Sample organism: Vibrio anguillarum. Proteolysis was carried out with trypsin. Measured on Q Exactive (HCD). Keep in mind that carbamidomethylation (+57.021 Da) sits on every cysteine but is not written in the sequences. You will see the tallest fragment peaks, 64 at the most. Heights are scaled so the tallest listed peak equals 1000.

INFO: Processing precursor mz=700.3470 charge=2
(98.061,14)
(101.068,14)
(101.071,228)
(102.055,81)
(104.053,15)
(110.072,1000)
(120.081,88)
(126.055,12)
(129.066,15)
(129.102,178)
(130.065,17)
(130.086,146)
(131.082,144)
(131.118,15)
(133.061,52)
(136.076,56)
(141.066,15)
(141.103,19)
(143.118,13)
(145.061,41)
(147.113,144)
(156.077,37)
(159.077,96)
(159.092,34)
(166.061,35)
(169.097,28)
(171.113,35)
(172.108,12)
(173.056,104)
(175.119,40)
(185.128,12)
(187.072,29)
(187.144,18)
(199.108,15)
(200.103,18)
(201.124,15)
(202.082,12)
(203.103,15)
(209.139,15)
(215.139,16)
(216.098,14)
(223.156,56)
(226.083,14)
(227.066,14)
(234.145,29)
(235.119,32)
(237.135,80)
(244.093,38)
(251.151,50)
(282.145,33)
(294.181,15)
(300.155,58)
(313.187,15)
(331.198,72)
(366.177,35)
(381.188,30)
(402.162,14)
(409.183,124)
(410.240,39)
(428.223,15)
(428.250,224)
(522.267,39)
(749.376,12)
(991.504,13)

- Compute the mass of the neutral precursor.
  1398.679 Da, i.e. (m/z − 1.00728) × 2.

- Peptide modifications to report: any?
  Yes. To be listed: carbamylation on the N-terminus.

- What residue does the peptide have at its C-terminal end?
  Residue: lysine (K).

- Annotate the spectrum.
  102.06 = imm E, 110.07 = imm H, 129.10 = y1-H2O, 130.09 = y1-NH3, 136.08 = imm Y, 145.06 = a1, 147.11 = y1, 159.08 = internal-EG-CO, 171.11 = internal-TP-CO, 173.06 = b1, 187.07 = internal-EG, 199.11 = internal-TP, 209.14 = internal-VH-CO, 223.16 = internal-HI-CO, 234.15 = y2, 237.14 = internal-VH, 251.15 = internal-HI, 282.15 = internal-PPS, 300.16 = internal-IEG, 313.19 = y3-H2O, 331.20 = y3, 381.19 = a3, 409.18 = b3, 410.24 = y4-H2O, 428.25 = y4, 522.27 = b4, 749.38 = y7, 991.50 = y9

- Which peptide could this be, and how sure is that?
  (+43.01)-EVHIEGYTPPSK
Match confidence: fairly high
Close rivals: none in contention

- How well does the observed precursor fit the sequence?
  m/z calculated: 700.3462. Resulting error: +1.1 ppm.

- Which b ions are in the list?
  b1, b3 and b4.